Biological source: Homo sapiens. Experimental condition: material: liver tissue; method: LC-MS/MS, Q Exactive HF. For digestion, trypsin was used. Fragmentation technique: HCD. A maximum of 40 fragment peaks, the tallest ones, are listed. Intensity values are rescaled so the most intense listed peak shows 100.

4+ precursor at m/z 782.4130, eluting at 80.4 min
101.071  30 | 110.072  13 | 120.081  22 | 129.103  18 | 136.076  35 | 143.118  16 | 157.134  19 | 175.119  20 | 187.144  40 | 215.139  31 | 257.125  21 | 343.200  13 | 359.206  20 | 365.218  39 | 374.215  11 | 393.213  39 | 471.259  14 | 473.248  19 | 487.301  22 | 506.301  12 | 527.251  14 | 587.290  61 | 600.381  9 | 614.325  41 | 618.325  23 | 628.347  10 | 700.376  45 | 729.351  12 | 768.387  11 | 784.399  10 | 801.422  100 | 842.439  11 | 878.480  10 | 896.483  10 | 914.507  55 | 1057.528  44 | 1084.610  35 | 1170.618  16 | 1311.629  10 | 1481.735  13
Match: TLQQFPGGSIDLQKEDNGIGILTLNNPSR via the M+1 peak
Certainty: highly likely
Modifications: none
Formula: C135H221N39O46
Calculated mass: 3124.6153 Da
Matched intensity: 58%
Bond coverage: 12 of 28
Protein match: Ethylmalonyl-CoA decarboxylase (ECHDC1, Q9NTX5)
Taxon: Homo sapiens
Neutral mass: 3125.623 Da (M+1 peak)
Stretches of unproven order: T1-L2, P6-I19, G20-I21, P27-S28
Matched peaks:
mz,ion
101.071,Q immonium
120.081,F immonium
175.119,y1
187.144,a2
215.139,b2
257.125,QQ internal
343.200,b3
359.206,y3
471.259,b4
473.248,y4
527.251,PGGSID internal
587.290,y5
618.325,b5
700.376,y6
784.399,y7-NH3
801.422,y7
914.507,y8
1084.610,y10